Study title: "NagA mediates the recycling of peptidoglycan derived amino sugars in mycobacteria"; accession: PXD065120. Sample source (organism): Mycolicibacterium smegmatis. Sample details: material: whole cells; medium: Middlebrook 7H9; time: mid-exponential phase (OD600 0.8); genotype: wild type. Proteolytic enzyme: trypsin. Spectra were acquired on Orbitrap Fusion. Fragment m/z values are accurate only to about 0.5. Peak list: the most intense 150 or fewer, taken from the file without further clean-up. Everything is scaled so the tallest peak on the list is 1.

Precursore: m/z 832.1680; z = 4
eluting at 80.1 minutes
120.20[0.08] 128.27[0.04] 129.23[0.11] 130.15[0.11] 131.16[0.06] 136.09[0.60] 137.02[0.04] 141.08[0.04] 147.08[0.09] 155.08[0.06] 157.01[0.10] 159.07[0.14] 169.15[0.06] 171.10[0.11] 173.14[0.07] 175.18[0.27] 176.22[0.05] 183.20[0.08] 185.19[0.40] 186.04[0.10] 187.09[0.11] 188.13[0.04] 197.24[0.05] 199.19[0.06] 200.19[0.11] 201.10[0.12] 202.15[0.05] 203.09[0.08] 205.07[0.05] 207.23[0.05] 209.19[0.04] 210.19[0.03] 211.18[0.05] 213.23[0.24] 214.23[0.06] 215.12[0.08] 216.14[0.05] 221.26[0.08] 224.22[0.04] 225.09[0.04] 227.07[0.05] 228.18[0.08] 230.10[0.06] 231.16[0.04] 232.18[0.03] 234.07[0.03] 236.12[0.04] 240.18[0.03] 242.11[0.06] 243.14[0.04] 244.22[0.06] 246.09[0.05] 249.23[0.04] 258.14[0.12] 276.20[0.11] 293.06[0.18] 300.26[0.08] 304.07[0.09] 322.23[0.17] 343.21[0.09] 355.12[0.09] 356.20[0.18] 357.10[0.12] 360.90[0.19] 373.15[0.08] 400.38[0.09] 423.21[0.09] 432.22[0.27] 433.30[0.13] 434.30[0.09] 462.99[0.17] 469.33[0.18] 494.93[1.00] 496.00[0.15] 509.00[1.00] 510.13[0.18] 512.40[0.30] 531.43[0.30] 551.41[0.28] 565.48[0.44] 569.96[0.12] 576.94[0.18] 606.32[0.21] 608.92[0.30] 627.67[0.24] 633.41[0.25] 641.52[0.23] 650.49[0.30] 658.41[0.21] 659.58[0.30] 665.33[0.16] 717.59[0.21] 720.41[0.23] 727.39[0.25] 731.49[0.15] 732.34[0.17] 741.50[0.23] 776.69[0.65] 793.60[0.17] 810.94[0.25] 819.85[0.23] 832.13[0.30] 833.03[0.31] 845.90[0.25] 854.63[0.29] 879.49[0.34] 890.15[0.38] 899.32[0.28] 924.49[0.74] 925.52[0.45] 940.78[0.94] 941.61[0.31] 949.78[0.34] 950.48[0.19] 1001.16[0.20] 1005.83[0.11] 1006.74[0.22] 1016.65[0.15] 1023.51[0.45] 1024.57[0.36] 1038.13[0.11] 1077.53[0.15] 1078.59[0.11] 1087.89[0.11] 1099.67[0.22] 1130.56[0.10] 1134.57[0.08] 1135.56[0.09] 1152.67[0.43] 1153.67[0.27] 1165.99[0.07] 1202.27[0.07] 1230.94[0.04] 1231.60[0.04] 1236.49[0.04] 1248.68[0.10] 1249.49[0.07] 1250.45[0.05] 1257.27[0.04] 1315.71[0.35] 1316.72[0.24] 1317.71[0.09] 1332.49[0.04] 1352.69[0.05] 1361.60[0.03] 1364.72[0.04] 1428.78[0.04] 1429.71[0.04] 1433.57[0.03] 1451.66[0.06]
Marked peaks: 175.18 = y1, 322.23 = y2, 469.33 = y3, 606.32 = y4, 720.41 = y5, 360.90 = y5++, 924.49 = y7, 462.99 = y7++, 1023.51 = y8, 1152.67 = y9, 576.94 = y9++, 1315.71 = y10, 658.41 = y10++, 200.19 = b2, 356.20 = b3, 879.49 = b10, 1016.65 = b11, 509.00 = b11++, 565.48 = b12++, 608.92 = b13++, 659.58 = b14++, 776.69 = b16++, 819.85 = b17++, 899.32 = b19++, 949.78 = b20++, 1087.89 = b22++, 1134.57 = y9-H2O, 1135.56 = y9-NH3, 890.15 = b19-H2O++, 854.63 = b18-H2O++ or y23+++, 120.20 = imm(F), 136.09 = imm(Y), 925.52 = y7 13C, 1024.57 = y8 13C, 1153.67 = y9 13C, 1316.72 = y10 13C
Proposed sequence: AQRPGVGVGGHISTYASSATLYEVGFNHFFR
ID confidence: firm, 99%
Alternative assignments: nothing close
Mods: none
Formula: C151H221N43O43
Monoisotopic mass: 3324.6428 Da
Mass error: +0.0 ppm
Matched intensity: 43%
Organism: Mycolicibacterium smegmatis
Neutral mass: 3324.643 Da
Residues the ladder does not order: A1-Q2, P4-G10, Y15-A16, S18-A19, G25-F26